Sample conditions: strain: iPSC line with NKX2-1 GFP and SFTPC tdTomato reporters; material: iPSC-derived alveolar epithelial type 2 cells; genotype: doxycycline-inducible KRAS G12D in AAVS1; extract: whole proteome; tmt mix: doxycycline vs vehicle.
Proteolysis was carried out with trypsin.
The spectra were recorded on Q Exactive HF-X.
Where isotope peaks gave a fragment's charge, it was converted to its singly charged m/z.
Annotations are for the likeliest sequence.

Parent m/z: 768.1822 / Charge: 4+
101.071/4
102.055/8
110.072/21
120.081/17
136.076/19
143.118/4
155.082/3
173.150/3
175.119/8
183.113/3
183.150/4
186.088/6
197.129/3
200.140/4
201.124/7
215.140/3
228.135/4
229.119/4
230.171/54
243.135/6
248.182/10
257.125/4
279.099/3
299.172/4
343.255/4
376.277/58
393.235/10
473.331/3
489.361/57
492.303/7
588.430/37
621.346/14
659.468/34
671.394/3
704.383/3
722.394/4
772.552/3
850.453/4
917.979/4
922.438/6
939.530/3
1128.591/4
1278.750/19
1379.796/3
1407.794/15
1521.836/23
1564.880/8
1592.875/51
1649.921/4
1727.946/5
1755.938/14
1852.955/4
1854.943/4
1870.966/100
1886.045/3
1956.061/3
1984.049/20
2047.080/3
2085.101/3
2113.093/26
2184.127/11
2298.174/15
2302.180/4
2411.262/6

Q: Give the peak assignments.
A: 376.277: y1, 489.361: y2, 588.430: y3, 659.468: y4, 772.552: y5, 393.235: b1, 492.303: b2, 621.346: b3, 722.394: b4, 850.453: b5, 1278.750: b7, 1407.794: b8, 1521.836: b9, 1592.875: b10, 1755.938: b11, 1870.966: b12, 1984.049: b13, 2113.093: b14, 2184.127: b15, 2298.174: b16, 2411.262: b17, 704.383: b4-H2O, 1852.955: b12-H2O, 1379.796: a8, 1564.880: a10, 1727.946: a11, 1956.061: a13, 2085.101: a14, 186.088: int. NA, 200.140: int. NL-CO, 201.124: int. VE-CO, 215.140: int. LE-CO, 228.135: int. NL, 229.119: int. VE, 243.135: int. LE, 279.099: int. YD, 299.172: int. ANL, 101.071: Imm-Q, 102.055: Imm-E, 136.076: Imm-Y, 230.171: cleaved tag

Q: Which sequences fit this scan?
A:
- [TMT6plex]-YVETQAK[TMT6plex]ENAYDLEANLAVLK[TMT6plex]	very high

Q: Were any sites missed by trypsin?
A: Yes; the enzyme missed 1, after K7.